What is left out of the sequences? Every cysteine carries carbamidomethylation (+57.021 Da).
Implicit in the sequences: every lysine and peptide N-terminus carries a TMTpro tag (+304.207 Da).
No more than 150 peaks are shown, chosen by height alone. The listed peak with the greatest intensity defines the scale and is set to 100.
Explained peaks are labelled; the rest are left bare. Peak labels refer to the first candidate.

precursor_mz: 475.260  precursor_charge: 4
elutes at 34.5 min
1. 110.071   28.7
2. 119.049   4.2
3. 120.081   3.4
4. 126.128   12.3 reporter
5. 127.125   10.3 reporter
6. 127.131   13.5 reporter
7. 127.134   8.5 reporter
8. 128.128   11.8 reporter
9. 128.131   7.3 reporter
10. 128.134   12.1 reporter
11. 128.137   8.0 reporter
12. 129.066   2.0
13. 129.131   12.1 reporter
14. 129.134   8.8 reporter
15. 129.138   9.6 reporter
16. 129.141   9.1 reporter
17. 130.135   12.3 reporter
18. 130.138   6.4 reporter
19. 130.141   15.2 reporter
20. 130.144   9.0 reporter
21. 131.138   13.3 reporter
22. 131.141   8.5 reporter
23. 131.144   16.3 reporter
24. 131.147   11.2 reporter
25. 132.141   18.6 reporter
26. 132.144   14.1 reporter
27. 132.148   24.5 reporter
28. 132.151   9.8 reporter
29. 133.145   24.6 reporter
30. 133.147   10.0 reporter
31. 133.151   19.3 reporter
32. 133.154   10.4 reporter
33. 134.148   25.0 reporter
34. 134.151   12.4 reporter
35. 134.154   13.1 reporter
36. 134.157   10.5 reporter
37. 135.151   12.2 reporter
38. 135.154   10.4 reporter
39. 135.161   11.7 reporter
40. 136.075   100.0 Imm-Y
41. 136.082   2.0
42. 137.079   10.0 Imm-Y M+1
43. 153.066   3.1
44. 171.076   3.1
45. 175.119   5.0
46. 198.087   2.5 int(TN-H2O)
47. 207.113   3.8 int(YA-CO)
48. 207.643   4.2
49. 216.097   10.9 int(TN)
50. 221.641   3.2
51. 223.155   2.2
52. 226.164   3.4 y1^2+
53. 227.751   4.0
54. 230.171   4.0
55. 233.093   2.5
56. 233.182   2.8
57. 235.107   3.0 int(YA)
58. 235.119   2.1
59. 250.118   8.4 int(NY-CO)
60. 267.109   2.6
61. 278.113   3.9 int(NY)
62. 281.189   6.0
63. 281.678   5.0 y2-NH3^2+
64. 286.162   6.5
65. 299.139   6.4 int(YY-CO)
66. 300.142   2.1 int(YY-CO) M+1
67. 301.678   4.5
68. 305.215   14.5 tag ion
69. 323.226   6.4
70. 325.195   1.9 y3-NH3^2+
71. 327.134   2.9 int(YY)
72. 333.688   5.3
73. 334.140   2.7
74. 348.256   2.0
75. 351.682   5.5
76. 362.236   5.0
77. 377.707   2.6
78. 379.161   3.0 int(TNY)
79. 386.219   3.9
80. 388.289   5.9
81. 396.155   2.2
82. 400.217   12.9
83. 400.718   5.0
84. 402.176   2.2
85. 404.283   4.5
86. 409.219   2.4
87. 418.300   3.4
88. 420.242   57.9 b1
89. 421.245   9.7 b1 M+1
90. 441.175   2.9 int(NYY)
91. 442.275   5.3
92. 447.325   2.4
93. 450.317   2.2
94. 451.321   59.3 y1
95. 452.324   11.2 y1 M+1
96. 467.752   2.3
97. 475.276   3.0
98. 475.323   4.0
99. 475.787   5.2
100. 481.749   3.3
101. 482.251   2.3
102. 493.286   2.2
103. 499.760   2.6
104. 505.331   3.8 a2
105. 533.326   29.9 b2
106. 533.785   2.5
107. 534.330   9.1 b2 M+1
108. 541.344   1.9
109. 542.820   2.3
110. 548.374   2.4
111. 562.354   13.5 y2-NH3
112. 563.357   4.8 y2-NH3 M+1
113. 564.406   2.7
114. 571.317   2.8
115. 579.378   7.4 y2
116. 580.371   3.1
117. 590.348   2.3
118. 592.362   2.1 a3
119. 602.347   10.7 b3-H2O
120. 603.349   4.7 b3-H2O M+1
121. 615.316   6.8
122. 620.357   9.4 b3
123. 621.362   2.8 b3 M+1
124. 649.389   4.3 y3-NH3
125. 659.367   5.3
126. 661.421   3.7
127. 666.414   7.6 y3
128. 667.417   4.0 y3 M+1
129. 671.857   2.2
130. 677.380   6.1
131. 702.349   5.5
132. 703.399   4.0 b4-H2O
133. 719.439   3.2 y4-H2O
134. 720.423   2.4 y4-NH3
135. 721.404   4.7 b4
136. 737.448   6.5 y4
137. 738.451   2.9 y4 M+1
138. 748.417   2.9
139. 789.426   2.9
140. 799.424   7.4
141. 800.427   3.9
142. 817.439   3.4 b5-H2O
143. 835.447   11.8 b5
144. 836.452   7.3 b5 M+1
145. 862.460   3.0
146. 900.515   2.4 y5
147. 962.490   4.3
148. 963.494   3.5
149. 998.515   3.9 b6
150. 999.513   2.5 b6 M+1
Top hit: DISTNYYASQK
Probability correct: 0.99
Modifications: only the fixed ones
Matched intensity: 77%
Bond coverage: 10 of 10
Taxon: Homo sapiens
Observed mass: 1897.011 Da
Residues the ladder does not order: none

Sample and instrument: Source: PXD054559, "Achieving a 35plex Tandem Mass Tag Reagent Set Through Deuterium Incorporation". Sample organism: Homo sapiens. Sample details: material: cells. Proteins were proteolysed with trypsin. Precursors were fragmented using HCD.